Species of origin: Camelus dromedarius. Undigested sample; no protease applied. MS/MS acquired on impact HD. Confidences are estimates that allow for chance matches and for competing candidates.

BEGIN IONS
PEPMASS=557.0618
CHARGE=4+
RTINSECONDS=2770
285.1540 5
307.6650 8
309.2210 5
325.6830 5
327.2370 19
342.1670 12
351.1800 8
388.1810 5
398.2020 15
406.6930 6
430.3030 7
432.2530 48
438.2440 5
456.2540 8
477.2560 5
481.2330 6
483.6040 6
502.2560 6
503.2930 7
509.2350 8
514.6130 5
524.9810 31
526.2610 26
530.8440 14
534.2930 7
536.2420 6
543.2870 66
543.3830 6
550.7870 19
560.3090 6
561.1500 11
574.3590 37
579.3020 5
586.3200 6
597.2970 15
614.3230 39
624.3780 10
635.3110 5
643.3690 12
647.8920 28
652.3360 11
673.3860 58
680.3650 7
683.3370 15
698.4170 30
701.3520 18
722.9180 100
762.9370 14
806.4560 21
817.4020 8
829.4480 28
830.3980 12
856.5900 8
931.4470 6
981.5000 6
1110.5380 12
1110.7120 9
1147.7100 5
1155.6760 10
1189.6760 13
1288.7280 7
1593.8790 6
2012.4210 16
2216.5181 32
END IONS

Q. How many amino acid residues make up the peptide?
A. 21 residues.

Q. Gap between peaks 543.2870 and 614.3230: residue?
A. The step is 71.0360; alanine (A) has residue mass 71.0371 and matches it.

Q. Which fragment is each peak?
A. {"430.3030": "y(4)+", "543.3830": "y(5)+", "856.5900": "y(8)+", "530.8440": "y(10)++", "1147.7100": "y(11)+", "574.3590": "y(11)++", "647.8920": "y(12)++", "698.4170": "y(13)++", "762.9370": "y(14)++", "806.4560": "y(15)++", "543.2870": "b(5)+", "614.3230": "b(6)+", "307.6650": "b(6)++", "701.3520": "b(7)+", "351.1800": "b(7)++", "830.3980": "b(8)+", "931.4470": "b(9)+", "1593.8790": "y(15)-H2O+", "398.2020": "b(4)-NH3+", "526.2610": "b(5)-NH3+", "597.2970": "b(6)-NH3+", "683.3370": "b(7)-H2O+", "406.6930": "b(8)-H2O++"}

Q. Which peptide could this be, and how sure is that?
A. KTANQASETFSGFGKKIGLLK
Confidence in the match: 0.99
Runners-up: -